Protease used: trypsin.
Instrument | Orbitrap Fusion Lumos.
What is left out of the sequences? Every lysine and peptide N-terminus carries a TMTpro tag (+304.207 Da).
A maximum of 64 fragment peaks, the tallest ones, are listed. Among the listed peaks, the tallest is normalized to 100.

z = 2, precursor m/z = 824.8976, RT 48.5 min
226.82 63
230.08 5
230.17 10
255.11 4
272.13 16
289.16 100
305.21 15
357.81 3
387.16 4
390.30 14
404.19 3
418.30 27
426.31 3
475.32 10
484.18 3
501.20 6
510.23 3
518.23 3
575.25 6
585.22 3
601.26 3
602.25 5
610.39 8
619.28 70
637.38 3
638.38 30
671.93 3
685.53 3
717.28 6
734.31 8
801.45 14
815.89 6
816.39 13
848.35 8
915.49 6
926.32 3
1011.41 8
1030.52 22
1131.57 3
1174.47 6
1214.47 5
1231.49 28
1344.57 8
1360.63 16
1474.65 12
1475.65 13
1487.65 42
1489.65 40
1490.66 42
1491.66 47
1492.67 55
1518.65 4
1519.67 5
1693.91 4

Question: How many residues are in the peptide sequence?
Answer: Peptide length = 11 residues.

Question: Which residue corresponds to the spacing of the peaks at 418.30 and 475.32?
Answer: A gap of 57.02 fits glycine (G), residue mass 57.02.

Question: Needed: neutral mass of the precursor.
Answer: 1647.781 Da, from (m/z − 1.00728) × 2.

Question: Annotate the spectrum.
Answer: 289.16 (y2) | 404.19 (y3) | 518.23 (y4) | 619.28 (y5) | 734.31 (y6) | 848.35 (y7) | 1011.41 (y8) | 1174.47 (y9) | 1231.49 (y10) | 418.30 (b1) | 475.32 (b2) | 638.38 (b3) | 801.45 (b4) | 915.49 (b5) | 1030.52 (b6) | 1131.57 (b7) | 1360.63 (b9) | 272.13 (y2-17) | 387.16 (y3-17) | 501.20 (y4-17) | 601.26 (y5-18) | 602.25 (y5-17) | 717.28 (y6-17) | 1214.47 (y10-17) | 390.30 (a1) | 610.39 (a3) | 815.89 (prec-18(2+)) | 816.39 (prec-17(2+)) | 230.08 (int(ND)) | 305.21 (tag ion)

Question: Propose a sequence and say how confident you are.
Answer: LGYYNDTNDNR 99%